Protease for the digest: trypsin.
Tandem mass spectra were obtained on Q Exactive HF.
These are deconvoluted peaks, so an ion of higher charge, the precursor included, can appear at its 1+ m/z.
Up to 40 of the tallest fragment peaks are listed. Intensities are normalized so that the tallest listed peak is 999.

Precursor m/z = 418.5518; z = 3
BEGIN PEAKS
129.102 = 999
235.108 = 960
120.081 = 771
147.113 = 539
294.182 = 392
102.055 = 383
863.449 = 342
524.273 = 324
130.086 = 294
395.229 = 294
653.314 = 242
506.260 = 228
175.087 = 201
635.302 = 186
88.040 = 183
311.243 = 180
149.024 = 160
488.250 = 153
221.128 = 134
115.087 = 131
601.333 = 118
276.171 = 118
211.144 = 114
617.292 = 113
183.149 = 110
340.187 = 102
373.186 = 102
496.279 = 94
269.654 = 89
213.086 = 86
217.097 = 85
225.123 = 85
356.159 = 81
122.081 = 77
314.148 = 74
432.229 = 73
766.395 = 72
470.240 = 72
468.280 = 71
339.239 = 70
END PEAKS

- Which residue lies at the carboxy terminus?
  K, lysine.

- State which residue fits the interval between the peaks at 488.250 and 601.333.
  Difference 113.083, in line with leucine or isoleucine (L/I) (residue mass 113.084).

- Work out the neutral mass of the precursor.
  Evaluating 3 × (m/z − 1.00728) gives 1252.634 Da.

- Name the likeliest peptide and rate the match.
  DFKPLEETFK (confidence 99%)

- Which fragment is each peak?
  147.113 y(1)+ | 294.182 y(2)+ | 395.229 y(3)+ | 524.273 y(4)+ | 653.314 y(5)+ | 766.395 y(6)+ | 863.449 y(7)+ | 432.229 y(7)++ | 496.279 y(8)++ | 488.250 b(4)+ | 601.333 b(5)+ | 129.102 y(1)-H2O+ | 130.086 y(1)-NH3+ | 276.171 y(2)-H2O+ | 506.260 y(4)-H2O+ | 635.302 y(5)-H2O+ | 373.186 b(3)-H2O+ | 470.240 b(4)-H2O+ | 88.040 a(1)+ | 235.108 a(2)+ | 183.149 int. PL-CO | 211.144 int. PL | 339.239 int. KPL | 340.187 int. PLE | 468.280 int. KPLE | 102.055 imm(E) | 120.081 imm(F)

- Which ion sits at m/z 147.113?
  The peak at m/z 147.113 comes from y(1)+, that is, the last residue (K), charge 1+.

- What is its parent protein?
  Nitroreductase domain-containing protein (BJF96_g9253, A0A2J8DG38), residues 192 to 201.

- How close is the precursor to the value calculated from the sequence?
  From the calculated m/z, 418.5519, an error of -0.3 ppm follows.